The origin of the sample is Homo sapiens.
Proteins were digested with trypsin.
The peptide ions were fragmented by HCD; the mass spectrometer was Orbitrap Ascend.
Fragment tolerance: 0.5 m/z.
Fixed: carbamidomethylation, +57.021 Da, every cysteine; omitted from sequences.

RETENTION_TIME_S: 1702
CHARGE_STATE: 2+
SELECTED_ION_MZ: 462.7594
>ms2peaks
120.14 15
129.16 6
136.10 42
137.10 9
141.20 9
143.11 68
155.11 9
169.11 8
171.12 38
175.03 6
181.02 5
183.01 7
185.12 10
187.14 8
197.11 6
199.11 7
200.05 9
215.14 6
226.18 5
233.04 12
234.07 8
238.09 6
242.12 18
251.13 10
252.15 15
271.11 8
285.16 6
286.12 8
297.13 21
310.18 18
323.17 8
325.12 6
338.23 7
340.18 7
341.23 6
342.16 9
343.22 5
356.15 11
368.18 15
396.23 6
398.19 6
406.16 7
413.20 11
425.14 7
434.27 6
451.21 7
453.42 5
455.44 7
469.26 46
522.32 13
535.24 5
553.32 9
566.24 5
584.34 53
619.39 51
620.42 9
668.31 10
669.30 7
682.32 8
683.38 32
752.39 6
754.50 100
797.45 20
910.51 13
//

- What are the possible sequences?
  AVAVDLGNR[Label:13C(6)15N(4)] - 0.99

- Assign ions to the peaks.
  143.11 (a2), 171.12 (b2), 185.12 (y1), 242.12 (b3), 323.17 (b4-18), 338.23 (y3-18), 341.23 (b4), 342.16 (y6(2+)), 356.15 (y3), 469.26 (y4), 566.24 (y5-18), 584.34 (y5), 683.38 (y6), 754.50 (y7)

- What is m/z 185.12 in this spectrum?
  m/z 185.12 = y1; the last residue (R), charge 1+.

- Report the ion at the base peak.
  At m/z 754.50 the ion is y7, which denotes the last 7 residues (AVDLGNR), charge 1+.

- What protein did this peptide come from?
  Polyribonucleotide nucleotidyltransferase 1, mitochondrial (PNPT1, Q8TCS8), residues 46 to 54.